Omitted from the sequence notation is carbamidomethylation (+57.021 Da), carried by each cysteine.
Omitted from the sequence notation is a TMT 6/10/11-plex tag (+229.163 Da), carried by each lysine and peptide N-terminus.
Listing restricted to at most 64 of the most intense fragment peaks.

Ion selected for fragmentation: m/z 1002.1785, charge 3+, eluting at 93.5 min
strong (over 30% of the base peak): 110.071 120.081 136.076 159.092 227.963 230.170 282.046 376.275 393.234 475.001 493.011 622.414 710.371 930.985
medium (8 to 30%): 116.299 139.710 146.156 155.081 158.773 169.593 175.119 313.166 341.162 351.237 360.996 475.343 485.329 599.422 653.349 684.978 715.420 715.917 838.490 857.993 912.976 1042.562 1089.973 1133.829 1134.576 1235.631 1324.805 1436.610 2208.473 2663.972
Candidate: YPYGPQAQTPGWVEESFTDFVK (confidence 0.90)
PTMs: only the fixed ones
Error: +2.5 ppm
Backbone bonds with an ion: 9 of 21
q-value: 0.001
Order not shown by the fragments: P2-Y3, P5-Q8, P10-F17, T18-D19
Annotation: {"376.275": "y1", "475.343": "y2", "622.414": "y3", "838.490": "y5", "393.234": "b1", "653.349": "b3", "710.371": "b4", "1134.576": "b8", "1235.631": "b9", "341.162": "int. PGW", "120.081": "immonium F", "136.076": "immonium Y", "159.092": "immonium W", "230.170": "cleaved tag"}

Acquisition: Species: Drosophila melanogaster. Sample conditions: material: embryos; time: 18-24 h after egg laying; extract: anti-HA immunoprecipitation; mixed conditions: BRWD3-HA IP and Oregon-R control IP, 3 replicates each. The peptides result from digestion with trypsin. How were the spectra acquired? On Orbitrap Fusion, using HCD.